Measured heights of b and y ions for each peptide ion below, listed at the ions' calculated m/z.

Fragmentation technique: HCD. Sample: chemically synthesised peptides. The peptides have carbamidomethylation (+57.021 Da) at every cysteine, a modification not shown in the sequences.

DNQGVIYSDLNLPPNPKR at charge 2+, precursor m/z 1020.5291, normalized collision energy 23
708.4152	999	y6
963.0156	500	y17 2+
1332.6431	250	b12
1413.7485	500	y12

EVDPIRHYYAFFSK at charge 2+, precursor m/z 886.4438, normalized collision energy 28
147.1128	40	y1
234.1448	240	y2
381.2133	210	y3
528.2817	110	y4
587.2880	130	b9 2+
599.3188	100	y5
622.8066	340	b10 2+
696.3408	290	b11 2+
710.3832	50	b6
714.8748	999	y11 2+
762.3821	60	y6
769.8750	130	b12 2+
772.3882	50	y12 2+
813.3910	140	b13 2+
821.9225	80	y13 2+
847.4421	40	b7
925.4454	40	y7
1010.5054	70	b8
1062.5044	60	y8
1173.5687	50	b9
1244.6058	90	b10
1391.6743	110	b11
1538.7427	90	b12

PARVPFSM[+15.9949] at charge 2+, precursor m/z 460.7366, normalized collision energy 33
166.0532	999	y1
169.0972	60	b2
212.6370	30	b4 2+
253.0853	819	y2
261.1634	110	b5 2+
325.1983	320	b3
334.6976	60	b6 2+
378.2136	50	b7 2+
400.1537	40	y3
424.2667	340	b4
497.2065	120	y4
521.3195	70	b5
668.3879	380	b6
752.3760	40	y6
755.4199	140	b7
823.4131	40	y7

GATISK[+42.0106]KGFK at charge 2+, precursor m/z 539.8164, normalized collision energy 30
129.0659	60	b2
147.1128	589	y1
230.1135	360	b3
294.1812	50	y2
343.1976	60	b4
351.2027	60	y3
368.7213	40	y6 2+
425.2633	220	y7 2+
475.7871	460	y8 2+
479.2976	190	y4
511.3057	50	y9 2+
649.4032	140	y5
736.4352	999	y6
849.5193	300	y7
932.5200	50	b9

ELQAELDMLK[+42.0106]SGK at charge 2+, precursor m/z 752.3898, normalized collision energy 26
147.1128	40	y1
204.1343	100	y2
243.1339	110	b2
291.1663	420	y3
371.1925	260	b3
442.2296	140	b4
461.2718	340	y4
467.2573	10	y8 2+
571.2722	130	b5
574.3559	180	y5
631.3265	210	y11 2+
679.3370	10	b12 2+
684.3563	50	b6
687.8685	40	y12 2+
705.3964	280	y6
799.3832	50	b7
820.4233	699	y7
930.4237	50	b8
933.5074	959	y8
1043.5078	20	b9
1062.5499	749	y9
1133.5870	999	y10
1213.6133	40	b10
1261.6456	210	y11

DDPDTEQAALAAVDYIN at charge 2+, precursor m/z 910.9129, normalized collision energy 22
133.0608	190	y1
246.1448	729	y2
409.2082	180	y3
524.2351	430	y4
544.1885	160	b5
623.3035	340	y5
694.3406	629	y6
765.3777	739	y7
801.2897	240	b7
872.3268	430	b8
878.4618	519	y8
943.3640	919	b9
949.4989	130	y9
1020.5360	100	y10
1056.4480	999	b10
1127.4851	889	b11
1198.5222	699	b12
1297.5907	470	b13
1412.6176	450	b14
1575.6809	270	b15

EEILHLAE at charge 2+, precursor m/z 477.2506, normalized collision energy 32
148.0604	999	y1
219.0975	271	y2
259.0925	300	b2
332.1816	71	y3
348.2080	57	y6 2+
372.1765	57	b3
469.2405	528	y4
582.3246	500	y5
695.4086	243	y6
735.4036	43	b6
806.4407	29	b7
824.4512	29	y7

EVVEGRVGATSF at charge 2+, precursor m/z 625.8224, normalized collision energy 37
166.0863	480	y1
229.1183	509	b2
253.1183	300	y2
328.1867	30	b3
354.1660	40	y3
482.2245	20	y5
581.2930	20	y6
670.3519	90	b6
737.3940	30	y7
794.4155	639	y8
826.4418	30	b8
897.4789	60	b9
923.4581	859	y9
998.5266	50	b10
1022.5266	999	y10
1085.5586	30	b11
1121.5950	20	y11

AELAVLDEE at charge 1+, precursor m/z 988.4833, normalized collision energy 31
148.0604	30	y1
201.0870	320	b2
277.1030	70	y2
314.1711	909	b3
385.2082	999	b4
392.1300	90	y3
484.2766	400	b5
505.2140	80	y4
597.3607	40	b6
604.2825	40	y5
712.3876	30	b7

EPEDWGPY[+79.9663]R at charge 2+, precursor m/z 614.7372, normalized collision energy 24
175.1190	50	y1
379.6547	30	y5 2+
501.6895	10	y7 2+
515.2014	260	y3
550.2159	50	y8 2+
572.2228	999	y4
758.3021	180	y5
873.3291	100	y6
1002.3717	30	y7

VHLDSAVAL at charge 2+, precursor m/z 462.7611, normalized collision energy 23
132.1019	390	y1
203.1390	579	y2
237.1346	30	b2
302.2074	20	y3
312.1610	10	b6 2+
350.2187	20	b3
361.6952	100	b7 2+
397.2138	80	b8 2+
465.2456	10	b4
552.2776	20	b5
623.3148	500	b6
722.3832	999	b7
793.4203	539	b8